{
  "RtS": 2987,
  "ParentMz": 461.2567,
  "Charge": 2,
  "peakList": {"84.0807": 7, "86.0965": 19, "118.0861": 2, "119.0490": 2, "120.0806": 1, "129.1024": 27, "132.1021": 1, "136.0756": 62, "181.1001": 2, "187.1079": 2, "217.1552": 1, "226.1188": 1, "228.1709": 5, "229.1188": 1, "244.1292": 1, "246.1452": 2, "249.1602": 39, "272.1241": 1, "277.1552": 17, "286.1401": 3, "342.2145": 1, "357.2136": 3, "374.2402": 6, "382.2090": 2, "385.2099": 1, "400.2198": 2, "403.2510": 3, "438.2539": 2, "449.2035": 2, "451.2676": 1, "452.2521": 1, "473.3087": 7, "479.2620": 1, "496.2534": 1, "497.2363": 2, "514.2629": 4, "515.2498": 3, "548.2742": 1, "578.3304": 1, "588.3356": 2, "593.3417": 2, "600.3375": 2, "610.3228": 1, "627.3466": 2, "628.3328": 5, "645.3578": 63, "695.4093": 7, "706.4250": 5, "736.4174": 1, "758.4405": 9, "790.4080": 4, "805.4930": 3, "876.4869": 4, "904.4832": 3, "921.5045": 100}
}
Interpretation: YLGDVKNI (99%)
Molecular formula: C42H68N10O13
Calculated monoisotopic mass: 920.4967 Da
Intensity explained: 81%
Source protein: Ectonucleotide pyrophosphatase/phosphodiesterase family member 1 (ENPP1, P22413)
Protein positions: 440-447
Measured neutral mass: 920.499 Da
Stretches of unproven order: none
Marked peaks: {"921.5045": "parent", "645.3578": "y6", "136.0756": "immonium Y", "249.1602": "a2", "86.0965": "immonium L/I", "277.1552": "b2", "758.4405": "y7", "84.0807": "immonium K-NH3", "473.3087": "y4", "374.2402": "y3", "228.1709": "int VK", "628.3328": "y6-NH3", "790.4080": "b7", "286.1401": "int LGD", "357.2136": "y3-NH3", "246.1452": "y2", "400.2198": "int GDVK", "627.3466": "y6-H2O", "449.2035": "b4", "588.3356": "y5", "229.1188": "y2-NH3", "132.1021": "y1", "548.2742": "b5", "385.2099": "int LGDV", "342.2145": "int VKN", "272.1241": "int GDV", "452.2521": "parent-H2O^2+"}

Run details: Sample species: Homo sapiens. The sample: run type: fraction series; strain: SK-N-MC expressing HLA-A*02:01; material: cells; health: Ewing sarcoma; treatment: untreated; extract: HLA class I peptides (bb7.2 immunoprecipitation); fraction: 7. The workflow contained no protease digestion step. Data were collected on Orbitrap Fusion.